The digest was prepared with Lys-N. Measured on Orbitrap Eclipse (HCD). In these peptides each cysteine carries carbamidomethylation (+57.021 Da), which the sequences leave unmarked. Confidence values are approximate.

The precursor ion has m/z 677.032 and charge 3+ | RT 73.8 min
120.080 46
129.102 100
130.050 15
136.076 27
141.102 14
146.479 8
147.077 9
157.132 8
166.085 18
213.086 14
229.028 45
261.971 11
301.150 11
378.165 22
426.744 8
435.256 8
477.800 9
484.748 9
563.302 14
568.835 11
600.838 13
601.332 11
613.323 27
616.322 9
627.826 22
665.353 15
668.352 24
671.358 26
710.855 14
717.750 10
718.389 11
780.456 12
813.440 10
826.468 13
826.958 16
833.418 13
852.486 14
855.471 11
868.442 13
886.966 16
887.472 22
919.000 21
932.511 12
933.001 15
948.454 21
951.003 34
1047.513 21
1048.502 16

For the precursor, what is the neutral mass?
2028.074 Da, obtained as 3 × (m/z − 1.00728).

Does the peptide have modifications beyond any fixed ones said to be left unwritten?
Modified: yes (oxidation on M6).

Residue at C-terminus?
Phenylalanine (F).

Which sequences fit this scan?
KQVRPM(ox)LLVDDRALPDF
Estimated confidence: 99%
Next best: none

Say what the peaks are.
b2-H2O++ (120.080), y16++ (951.003), p-NH3+++ (671.358), y15++ M+1 (887.472), y3 (378.165), y9 (1047.513), y16-CH4SO++ (919.000), y8 (948.454), y1 (166.085), y15++ (886.966), b7-NH3 (852.486), y12++ (710.855), b14++ (826.468), y7 (833.418), b16++ (932.511), y6 (718.389), b7++ (435.256), b7-NH3++ (426.744)

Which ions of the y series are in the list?
y1, y3, y6, y7, y8, y9, y12, y15 and y16.

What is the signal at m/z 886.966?
It is y15++ at m/z 886.966: the last 15 residues (VRPMLLVDDRALPDF), charge 2+.

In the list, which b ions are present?
b7, b14 and b16.